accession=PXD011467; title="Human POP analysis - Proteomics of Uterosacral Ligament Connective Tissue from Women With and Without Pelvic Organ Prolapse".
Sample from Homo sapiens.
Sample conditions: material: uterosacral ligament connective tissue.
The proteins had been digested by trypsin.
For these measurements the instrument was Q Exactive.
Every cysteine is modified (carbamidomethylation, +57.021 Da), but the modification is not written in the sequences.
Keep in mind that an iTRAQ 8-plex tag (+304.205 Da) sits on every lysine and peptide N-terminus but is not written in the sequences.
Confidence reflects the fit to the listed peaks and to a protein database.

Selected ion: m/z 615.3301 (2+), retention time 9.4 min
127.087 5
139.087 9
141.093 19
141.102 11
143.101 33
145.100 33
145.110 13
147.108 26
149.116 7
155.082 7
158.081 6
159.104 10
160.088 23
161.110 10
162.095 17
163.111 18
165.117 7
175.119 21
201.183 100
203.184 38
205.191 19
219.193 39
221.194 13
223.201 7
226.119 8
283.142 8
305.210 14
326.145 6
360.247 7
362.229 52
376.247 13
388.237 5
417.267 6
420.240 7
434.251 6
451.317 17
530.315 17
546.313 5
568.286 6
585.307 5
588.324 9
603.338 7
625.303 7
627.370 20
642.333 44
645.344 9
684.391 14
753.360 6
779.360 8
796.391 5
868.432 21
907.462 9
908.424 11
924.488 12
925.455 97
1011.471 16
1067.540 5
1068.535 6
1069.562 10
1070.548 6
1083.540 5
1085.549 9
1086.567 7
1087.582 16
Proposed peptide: GPEGPQGQR [0.95]
Modifications: only the fixed ones | Elemental formula: C44[13C]7H84N17[15N]O17 | Monoisotopic mass: 1228.6467 Da | Mass error: -0.9 ppm | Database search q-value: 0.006 | Source protein: Collagen alpha-2(V) chain (COL5A2, P05997) | Residues: 396-404
Identified fragments: {"y1+": 175.12, "intact tag": 305.21, "b1+": 362.23, "y5-NH3+": 568.29, "y5+": 585.31, "b3+": 588.32, "y6-NH3+": 625.30, "y6+": 642.33, "b4+": 645.34, "y7-H2O+": 753.36, "y8+": 868.43}